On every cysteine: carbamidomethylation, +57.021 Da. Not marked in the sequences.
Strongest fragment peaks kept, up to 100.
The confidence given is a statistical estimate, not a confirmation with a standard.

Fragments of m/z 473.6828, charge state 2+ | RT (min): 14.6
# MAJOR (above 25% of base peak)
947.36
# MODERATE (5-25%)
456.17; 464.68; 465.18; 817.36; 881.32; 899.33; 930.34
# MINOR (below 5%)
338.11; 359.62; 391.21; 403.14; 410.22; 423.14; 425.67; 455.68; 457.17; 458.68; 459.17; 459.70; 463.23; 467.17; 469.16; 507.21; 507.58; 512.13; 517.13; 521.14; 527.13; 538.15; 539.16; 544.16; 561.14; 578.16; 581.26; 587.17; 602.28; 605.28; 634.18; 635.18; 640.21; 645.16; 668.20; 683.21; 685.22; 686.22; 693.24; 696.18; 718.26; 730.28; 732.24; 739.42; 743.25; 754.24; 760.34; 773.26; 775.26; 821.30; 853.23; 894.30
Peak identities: -
Candidates: no confident match

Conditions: Sample organism: Periconia digitata. The digest was prepared with trypsin. Analysis was carried out on timsTOF Pro.